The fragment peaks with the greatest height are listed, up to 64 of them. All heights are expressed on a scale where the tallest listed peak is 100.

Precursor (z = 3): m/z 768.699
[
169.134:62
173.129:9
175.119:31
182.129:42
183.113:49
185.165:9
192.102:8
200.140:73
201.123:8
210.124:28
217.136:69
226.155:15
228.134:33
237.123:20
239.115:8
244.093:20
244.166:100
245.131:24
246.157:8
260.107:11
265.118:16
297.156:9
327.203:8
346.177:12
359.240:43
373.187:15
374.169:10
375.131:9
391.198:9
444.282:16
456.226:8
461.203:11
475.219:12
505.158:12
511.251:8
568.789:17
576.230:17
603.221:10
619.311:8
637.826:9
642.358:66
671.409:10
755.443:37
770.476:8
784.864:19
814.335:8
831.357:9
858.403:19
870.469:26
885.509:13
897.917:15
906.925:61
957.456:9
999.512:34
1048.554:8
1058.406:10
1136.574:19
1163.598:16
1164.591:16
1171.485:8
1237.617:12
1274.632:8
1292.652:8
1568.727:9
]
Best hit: QVYTPFTDDTHEDLPADIAR
Chance of being right: 0.99
Next best: none in contention
PTMs: none
Calculated mass: 2303.0706 Da
Share of listed intensity explained: 52%
Backbone bonds with an ion: 14 of 19
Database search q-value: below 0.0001
Stretches of unproven order: Q1-V2, T7-D9, P15-D17
Identified fragments: y1 +R at 175.119, y2 +A at 246.157, y3 +I at 359.240, y6 +PAD at 642.358, y7 +L at 755.443, y8 +D at 870.469, y9 +E at 999.512, y10 +H at 1136.574, y10++ at 568.789, y11 +T at 1237.617, y11++ at 619.311, y14 +TDD at 1568.727, y14++ at 784.864, y15++ +F at 858.403, y16++ +P at 906.925, y17++ +T at 957.456, b2 +QV at 228.134, b3 +Y at 391.198, y16-H2O++ at 897.917, b2-H2O at 210.124, b3-H2O at 373.187, b3-NH3 at 374.169, b4-NH3 at 475.219, a2 at 200.140, internal YT-CO at 237.123, internal TH at 239.115, internal YT at 265.118, internal TPF at 346.177, internal PFTD at 461.203, internal PFTDD at 576.230

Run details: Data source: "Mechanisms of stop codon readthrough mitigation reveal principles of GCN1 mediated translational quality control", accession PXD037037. Organisms in this study: Caenorhabditis elegans and Homo sapiens. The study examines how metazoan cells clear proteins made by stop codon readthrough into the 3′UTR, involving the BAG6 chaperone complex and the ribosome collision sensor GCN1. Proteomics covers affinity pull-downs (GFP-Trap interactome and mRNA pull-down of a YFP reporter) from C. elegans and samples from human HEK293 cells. Proteins were digested with trypsin. The mass spectrometer used was Q Exactive HF, with HCD as the fragmentation method.